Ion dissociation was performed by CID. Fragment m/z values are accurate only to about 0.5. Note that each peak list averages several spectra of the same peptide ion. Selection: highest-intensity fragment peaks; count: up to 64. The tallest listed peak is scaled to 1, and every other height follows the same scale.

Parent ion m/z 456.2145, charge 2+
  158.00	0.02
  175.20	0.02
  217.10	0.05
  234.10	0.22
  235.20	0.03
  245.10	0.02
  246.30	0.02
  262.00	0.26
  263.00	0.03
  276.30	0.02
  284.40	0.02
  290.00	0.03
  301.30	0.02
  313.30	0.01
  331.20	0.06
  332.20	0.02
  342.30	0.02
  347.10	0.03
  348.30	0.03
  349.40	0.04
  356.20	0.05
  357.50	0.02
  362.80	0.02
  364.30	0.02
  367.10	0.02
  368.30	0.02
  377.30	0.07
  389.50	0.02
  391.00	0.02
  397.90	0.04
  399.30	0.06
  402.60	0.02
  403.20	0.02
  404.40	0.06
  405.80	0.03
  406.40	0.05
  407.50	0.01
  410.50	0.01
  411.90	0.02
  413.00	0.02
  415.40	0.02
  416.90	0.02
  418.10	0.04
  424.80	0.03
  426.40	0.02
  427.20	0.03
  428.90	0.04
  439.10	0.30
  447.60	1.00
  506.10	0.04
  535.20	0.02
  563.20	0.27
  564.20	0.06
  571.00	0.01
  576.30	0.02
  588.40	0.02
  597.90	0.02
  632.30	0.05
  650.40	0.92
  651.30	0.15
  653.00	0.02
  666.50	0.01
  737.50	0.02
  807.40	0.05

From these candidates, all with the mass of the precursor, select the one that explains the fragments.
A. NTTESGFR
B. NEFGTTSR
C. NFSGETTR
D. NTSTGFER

C; NFSGETTR. The b and y ion matches total 5 for A, 7 for B, 12 for C and 5 for D.

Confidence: 99%
Interpreted peaks: precursor-H2O²⁺ (447.60), y6 (650.40), y5 (563.20), b2 (262.00), a2 (234.10), y6 isotope (651.30), y3 (377.30), y5 isotope (564.20), b3-H2O (331.20), y6-H2O (632.30), b4 (406.40), b3 (349.40), y1 (175.20), b2-NH3 (245.10), b5 (535.20), y2 (276.30), b4 isotope (407.50)